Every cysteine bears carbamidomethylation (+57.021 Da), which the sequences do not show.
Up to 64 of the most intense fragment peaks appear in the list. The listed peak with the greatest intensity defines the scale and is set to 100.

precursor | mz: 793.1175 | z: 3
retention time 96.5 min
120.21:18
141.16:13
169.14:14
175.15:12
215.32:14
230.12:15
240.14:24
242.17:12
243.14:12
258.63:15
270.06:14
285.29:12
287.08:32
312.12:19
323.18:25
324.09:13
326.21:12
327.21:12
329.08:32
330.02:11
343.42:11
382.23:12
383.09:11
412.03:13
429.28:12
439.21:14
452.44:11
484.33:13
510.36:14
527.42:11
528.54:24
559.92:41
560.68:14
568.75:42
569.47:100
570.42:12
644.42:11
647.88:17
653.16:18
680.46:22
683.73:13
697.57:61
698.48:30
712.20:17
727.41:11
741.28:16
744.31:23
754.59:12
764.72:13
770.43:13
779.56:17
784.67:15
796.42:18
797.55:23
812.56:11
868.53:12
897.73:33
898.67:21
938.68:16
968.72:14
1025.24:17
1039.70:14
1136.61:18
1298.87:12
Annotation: y1 at 175.15, a2 at 215.32, b2 at 243.14, y5 2+ at 285.29, b3-H2O at 326.21, b5-H2O at 510.36, b5 or b10 2+ at 528.54, y11-H2O 2+ at 559.92, y11 2+ at 568.75, y5 at 569.47, y5 isotope at 570.42, y6-NH3 at 680.46, y6 at 697.57, y6 isotope at 698.48, b15 2+ at 741.28, b7 at 744.31, y7-NH3 at 779.56, y7 at 796.42, y8 at 897.73, y8 isotope at 898.67, b9-H2O at 938.68, y9 at 968.72, y10 at 1039.70, y11 at 1136.61
Peptide candidates:
  ELTIASELVVGEPAATVQPILAR, 99%
Mods: none | Molecular formula: C106H181N27O34 | Measured neutral mass: 2376.331 Da | Order taken from the database: E1-L2, T3-E7, L8-E12, P19-A22

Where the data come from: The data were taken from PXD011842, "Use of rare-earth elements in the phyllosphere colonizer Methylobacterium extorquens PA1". The sample was prepared from Methylorubrum extorquens PA1. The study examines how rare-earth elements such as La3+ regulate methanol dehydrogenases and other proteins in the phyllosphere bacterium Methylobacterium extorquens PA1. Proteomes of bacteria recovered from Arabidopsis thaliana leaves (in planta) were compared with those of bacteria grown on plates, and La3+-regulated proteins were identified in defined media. Recorded for this sample: strain: PA1; material: bacterial cells. Proteins were cut into peptides with trypsin. Instrument: Orbitrap Fusion; fragmentation: HCD. Fragment tolerance: 0.5 m/z.